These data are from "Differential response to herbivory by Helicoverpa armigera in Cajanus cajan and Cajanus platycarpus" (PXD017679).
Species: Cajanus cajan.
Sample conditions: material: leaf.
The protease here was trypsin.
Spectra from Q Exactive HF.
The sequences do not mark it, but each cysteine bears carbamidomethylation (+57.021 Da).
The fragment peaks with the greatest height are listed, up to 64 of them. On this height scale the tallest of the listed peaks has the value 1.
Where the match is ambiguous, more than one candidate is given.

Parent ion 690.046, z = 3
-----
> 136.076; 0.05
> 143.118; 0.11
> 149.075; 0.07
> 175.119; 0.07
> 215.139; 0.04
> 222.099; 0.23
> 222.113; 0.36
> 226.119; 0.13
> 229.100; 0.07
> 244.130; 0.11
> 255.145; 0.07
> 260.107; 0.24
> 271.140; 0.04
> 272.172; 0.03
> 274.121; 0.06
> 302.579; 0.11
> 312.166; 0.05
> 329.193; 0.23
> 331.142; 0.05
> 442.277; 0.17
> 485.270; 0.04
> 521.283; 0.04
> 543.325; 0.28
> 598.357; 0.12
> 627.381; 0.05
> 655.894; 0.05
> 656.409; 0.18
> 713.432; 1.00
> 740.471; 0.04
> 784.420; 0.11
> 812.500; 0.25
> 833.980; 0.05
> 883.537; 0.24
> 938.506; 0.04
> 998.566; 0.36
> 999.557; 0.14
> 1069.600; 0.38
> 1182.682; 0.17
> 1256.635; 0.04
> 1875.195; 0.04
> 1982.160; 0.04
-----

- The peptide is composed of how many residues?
  Number of residues: 21.

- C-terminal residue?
  It is arginine (R).

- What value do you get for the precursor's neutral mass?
  Result 2067.116 Da; calc: (m/z − 1.00728) × 3.

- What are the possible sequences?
  AAMQAGIDKLADAVGLTLGPR
Certainty: almost certain, 99%

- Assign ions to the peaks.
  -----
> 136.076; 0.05 [?]
> 143.118; 0.11 [?]
> 149.075; 0.07 [?]
> 175.119; 0.07 [y1]
> 215.139; 0.04 [LT internal]
> 222.099; 0.23 [?]
> 222.113; 0.36 [?]
> 226.119; 0.13 [?]
> 229.100; 0.07 [?]
> 244.130; 0.11 [DK internal]
> 255.145; 0.07 [y2-NH3]
> 260.107; 0.24 [MQ internal]
> 271.140; 0.04 [?]
> 272.172; 0.03 [y2]
> 274.121; 0.06 [b3]
> 302.579; 0.11 [?]
> 312.166; 0.05 [y3-NH3]
> 329.193; 0.23 [y3]
> 331.142; 0.05 [AMQ internal]
> 442.277; 0.17 [y4]
> 485.270; 0.04 [?]
> 521.283; 0.04 [?]
> 543.325; 0.28 [y5]
> 598.357; 0.12 [?]
> 627.381; 0.05 [?]
> 655.894; 0.05 [y13++]
> 656.409; 0.18 [y6]
> 713.432; 1.00 [y7]
> 740.471; 0.04 [?]
> 784.420; 0.11 [?]
> 812.500; 0.25 [y8]
> 833.980; 0.05 [y17++]
> 883.537; 0.24 [y9]
> 938.506; 0.04 [b20-H2O++]
> 998.566; 0.36 [y10]
> 999.557; 0.14 [?]
> 1069.600; 0.38 [y11]
> 1182.682; 0.17 [y12]
> 1256.635; 0.04 [b13]
> 1875.195; 0.04 [?]
> 1982.160; 0.04 [?]
-----